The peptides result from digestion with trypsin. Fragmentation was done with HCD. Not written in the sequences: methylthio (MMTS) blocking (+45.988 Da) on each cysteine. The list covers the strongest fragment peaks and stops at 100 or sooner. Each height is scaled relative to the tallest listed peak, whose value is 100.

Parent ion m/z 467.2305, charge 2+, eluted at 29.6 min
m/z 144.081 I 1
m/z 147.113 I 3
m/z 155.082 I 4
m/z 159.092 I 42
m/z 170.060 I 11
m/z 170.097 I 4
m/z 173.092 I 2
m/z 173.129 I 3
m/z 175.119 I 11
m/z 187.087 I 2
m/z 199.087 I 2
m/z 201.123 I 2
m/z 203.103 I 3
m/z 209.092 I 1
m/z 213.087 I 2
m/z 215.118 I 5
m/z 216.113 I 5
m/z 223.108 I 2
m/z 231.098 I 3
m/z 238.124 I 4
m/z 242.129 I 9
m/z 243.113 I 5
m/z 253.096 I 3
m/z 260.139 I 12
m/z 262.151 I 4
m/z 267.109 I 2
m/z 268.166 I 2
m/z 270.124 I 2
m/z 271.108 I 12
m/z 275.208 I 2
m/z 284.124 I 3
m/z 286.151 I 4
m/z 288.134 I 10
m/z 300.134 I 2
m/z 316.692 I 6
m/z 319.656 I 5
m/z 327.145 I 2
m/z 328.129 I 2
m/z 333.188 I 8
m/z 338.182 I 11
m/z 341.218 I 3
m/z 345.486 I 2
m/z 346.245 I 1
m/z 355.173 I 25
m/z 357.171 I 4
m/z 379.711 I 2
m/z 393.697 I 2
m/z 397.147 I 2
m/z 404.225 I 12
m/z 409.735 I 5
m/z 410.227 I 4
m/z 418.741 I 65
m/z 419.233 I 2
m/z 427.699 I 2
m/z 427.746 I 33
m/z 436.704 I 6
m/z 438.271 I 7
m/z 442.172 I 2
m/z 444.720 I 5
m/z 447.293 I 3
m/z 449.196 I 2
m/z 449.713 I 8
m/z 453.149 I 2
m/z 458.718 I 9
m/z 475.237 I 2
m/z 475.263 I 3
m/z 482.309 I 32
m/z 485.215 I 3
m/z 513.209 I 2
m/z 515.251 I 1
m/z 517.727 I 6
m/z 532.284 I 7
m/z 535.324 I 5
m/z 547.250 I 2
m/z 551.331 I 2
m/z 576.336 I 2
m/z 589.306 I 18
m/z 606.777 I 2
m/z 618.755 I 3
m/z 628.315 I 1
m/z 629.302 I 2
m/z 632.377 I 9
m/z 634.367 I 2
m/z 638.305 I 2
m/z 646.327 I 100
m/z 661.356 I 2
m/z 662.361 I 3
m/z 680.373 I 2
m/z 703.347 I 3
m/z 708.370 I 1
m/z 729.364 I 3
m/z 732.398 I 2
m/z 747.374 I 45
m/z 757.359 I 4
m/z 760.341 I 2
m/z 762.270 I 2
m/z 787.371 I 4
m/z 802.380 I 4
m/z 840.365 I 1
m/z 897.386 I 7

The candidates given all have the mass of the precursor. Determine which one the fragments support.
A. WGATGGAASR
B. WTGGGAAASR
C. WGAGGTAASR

Answer: B, WTGGGAAASR. b and y ions that find a matching peak: 5 for A, 10 for B and 5 for C.

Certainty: confident
Annotation:
159.092	imm W
175.119	y1+
260.139	a2+
262.151	y2+
270.124	b2-H2O+
286.151	y7-H2O++
288.134	b2+
327.145	b3-H2O+
333.188	y3+
404.225	y4+
458.718	p-NH3++
475.263	y5+
532.284	y6+
589.306	y7+
628.315	y8-H2O+
629.302	y8-NH3+
646.327	y8+
729.364	y9-H2O+
747.374	y9+